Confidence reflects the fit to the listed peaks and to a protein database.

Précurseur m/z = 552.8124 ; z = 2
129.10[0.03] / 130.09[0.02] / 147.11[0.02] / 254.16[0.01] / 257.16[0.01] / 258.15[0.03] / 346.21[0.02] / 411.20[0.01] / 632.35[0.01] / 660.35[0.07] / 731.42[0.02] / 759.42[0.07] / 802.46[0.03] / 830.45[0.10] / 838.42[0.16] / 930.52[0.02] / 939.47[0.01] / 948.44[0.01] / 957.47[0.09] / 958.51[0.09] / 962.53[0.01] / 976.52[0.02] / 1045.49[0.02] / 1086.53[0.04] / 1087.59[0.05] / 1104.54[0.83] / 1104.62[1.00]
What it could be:
#1 RVFQEVAQK, 99%
Mods: none
Chemical formula: C49H81N15O14
Monoisotopic mass: 1103.6087 Da
Precursor mass error: +1.4 ppm
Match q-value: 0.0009
From protein: Arf-GAP with GTPase, ANK repeat and PH domain-containing protein 2 (AGAP2, Q99490)
Precursor neutral mass: 1103.610 Da
Residues the ladder does not order: R1-E5
Peak annotations:
129.10[0.03] "y(1)-H2O" / 130.09[0.02] "y(1)-NH3" / 147.11[0.02] "y(1)" / 254.16[0.01] "?" / 257.16[0.01] "y(2)-H2O" / 258.15[0.03] "y(2)-NH3" / 346.21[0.02] "y(3)" / 411.20[0.01] "?" / 632.35[0.01] "a(5)" / 660.35[0.07] "b(5)" / 731.42[0.02] "a(6)" / 759.42[0.07] "b(6)" / 802.46[0.03] "a(7)" / 830.45[0.10] "b(7)" / 838.42[0.16] "?" / 930.52[0.02] "a(8)" / 939.47[0.01] "?" / 948.44[0.01] "?" / 957.47[0.09] "?" / 958.51[0.09] "b(8)" / 962.53[0.01] "?" / 976.52[0.02] "?" / 1045.49[0.02] "?" / 1086.53[0.04] "?" / 1087.59[0.05] "?" / 1104.54[0.83] "?" / 1104.62[1.00] "parent"

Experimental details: The specimen is from Homo sapiens. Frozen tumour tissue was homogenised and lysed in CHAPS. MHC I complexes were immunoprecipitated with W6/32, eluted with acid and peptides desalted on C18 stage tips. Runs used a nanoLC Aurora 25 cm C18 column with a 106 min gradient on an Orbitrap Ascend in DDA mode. Conditions of this sample: material: primary tumor tissue (colon); clinical group: colorectal adenocarcinoma; extract: HLA class I peptides (W6/32 immunoprecipitation). A protease was not used on the sample before the peptides were measured. MS instrument: Orbitrap Ascend.